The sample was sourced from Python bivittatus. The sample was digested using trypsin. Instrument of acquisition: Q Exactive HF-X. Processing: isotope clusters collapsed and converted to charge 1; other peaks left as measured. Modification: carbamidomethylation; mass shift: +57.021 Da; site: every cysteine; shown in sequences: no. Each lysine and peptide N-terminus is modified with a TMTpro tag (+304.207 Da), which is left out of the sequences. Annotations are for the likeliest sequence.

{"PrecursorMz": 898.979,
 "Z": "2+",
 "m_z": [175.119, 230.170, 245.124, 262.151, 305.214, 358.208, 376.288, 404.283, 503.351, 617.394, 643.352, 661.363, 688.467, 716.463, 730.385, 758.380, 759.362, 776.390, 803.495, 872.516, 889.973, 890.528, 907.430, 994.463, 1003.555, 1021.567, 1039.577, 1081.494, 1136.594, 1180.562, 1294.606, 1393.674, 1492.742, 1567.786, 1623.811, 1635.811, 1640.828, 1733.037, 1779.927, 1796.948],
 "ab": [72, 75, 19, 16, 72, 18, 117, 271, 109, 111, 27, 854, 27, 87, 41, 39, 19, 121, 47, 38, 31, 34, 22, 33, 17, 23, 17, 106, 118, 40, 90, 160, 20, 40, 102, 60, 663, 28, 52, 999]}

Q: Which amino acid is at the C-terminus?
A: Arginine, R.

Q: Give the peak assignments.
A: y1+ = 175.12, y2+ = 262.15, y7+ = 661.36, y8+ = 776.39, y9+ = 907.43, y10+ = 994.46, y11+ = 1081.49, y12+ = 1180.56, y13+ = 1294.61, y14+ = 1393.67, b1+ = 404.28, b2+ = 503.35, b3+ = 617.39, b4+ = 716.46, b5+ = 803.50, b6+ = 890.53, b7+ = 1021.57, b8+ = 1136.59, y2-NH3+ = 245.12, y3-NH3+ = 358.21, y7-H2O+ = 643.35, y8-H2O+ = 758.38, y8-NH3+ = 759.36, b6-H2O+ = 872.52, b7-H2O+ = 1003.56, a1+ = 376.29, a4+ = 688.47, precursor-H2O++ = 889.97, precursor+ = 1796.95, cleaved tag = 305.21

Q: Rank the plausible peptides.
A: VVNVSSMN[Deamidated]GASALSR
Reliability: very strong, 99%
Also possible: none

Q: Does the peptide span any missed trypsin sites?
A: Zero.

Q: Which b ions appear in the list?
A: b1, b2, b3, b4, b5, b6, b7 and b8.

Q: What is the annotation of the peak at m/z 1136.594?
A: m/z 1136.594 is due to b8+, that is, the first 8 residues (VVNVSSMN), charge 1+.